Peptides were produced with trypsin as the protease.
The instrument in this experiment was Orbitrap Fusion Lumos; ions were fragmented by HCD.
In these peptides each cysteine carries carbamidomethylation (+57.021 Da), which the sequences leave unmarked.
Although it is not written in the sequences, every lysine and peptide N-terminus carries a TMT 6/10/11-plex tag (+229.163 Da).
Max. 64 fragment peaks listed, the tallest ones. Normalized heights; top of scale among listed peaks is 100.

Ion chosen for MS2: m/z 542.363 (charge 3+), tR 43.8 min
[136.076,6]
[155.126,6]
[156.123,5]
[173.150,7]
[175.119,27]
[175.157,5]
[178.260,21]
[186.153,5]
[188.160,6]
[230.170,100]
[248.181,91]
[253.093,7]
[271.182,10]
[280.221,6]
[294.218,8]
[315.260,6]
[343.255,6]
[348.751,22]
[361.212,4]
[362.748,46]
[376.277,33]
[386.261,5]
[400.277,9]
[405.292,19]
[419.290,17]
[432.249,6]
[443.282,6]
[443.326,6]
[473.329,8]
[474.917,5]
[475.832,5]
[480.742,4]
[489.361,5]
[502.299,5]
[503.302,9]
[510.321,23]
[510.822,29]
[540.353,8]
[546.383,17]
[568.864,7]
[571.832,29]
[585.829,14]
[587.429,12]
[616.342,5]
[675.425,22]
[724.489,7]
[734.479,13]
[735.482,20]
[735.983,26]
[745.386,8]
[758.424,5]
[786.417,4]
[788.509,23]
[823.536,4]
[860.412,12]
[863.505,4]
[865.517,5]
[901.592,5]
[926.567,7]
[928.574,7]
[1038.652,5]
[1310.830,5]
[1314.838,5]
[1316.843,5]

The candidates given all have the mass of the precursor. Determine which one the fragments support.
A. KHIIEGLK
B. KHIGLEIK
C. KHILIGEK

KHIIEGLK, listed as A. Counting the matched b and y ions gives 15 for A, 11 for B and 11 for C.

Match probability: 99%
Annotation:
376.277: y1
489.361: y2
546.383: y3
675.425: y4
788.509: y5
901.592: y6
1038.652: y7
587.429: b1
294.218: b1²⁺
724.489: b2
362.748: b2²⁺
419.290: b3²⁺
475.832: b4²⁺
540.353: b5²⁺
568.864: b6²⁺
510.822: y7-H2O²⁺
230.170: whole tag